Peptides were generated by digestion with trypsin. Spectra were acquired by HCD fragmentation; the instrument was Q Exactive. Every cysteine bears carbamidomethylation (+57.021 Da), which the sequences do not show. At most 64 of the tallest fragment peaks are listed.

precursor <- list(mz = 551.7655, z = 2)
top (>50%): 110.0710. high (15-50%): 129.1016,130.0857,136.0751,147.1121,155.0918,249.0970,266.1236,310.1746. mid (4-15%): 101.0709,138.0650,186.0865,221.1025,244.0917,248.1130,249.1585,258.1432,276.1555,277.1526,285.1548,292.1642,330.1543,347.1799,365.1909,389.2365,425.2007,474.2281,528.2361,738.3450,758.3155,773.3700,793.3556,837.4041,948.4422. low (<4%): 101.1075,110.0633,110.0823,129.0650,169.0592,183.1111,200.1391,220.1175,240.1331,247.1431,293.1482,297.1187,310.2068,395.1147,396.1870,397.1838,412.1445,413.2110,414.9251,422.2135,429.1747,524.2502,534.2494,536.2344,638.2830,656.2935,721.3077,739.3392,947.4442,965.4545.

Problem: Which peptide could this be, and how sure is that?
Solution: HQVGQQDYK
Probability correct: 0.99

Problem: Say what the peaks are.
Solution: 101.0709 is imm Q, 101.1075 is imm K, 110.0710 is imm H, 129.1016 is y1-H2O, 130.0857 is y1-NH3, 136.0751 is imm Y, 147.1121 is y1, 186.0865 is int. GQ, 244.0917 is int. QD, 248.1130 is b2-H2O, 249.0970 is b2-NH3, 266.1236 is b2, 285.1548 is int. QVG, 292.1642 is y2-H2O, 293.1482 is y2-NH3, 310.1746 is y2, 347.1799 is b3-H2O, 365.1909 is b3, 397.1838 is b7++, 413.2110 is int. QVGQ, 422.2135 is b4, 425.2007 is y3, 474.2281 is y8-H2O++, 536.2344 is y4-NH3, 721.3077 is y6-NH3, 738.3450 is y6, 793.3556 is b7, 837.4041 is y7, 947.4442 is y8-H2O, 948.4422 is y8-NH3, 965.4545 is y8

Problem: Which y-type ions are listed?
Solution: y1, y2, y3, y6, y7 and y8.

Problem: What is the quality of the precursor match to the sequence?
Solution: Calc. m/z 551.7674, error -3.5 ppm.

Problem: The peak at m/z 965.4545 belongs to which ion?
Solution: m/z 965.4545, ion y8, the last 8 residues (QVGQQDYK), charge 1+.

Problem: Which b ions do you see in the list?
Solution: b2, b3, b4 and b7.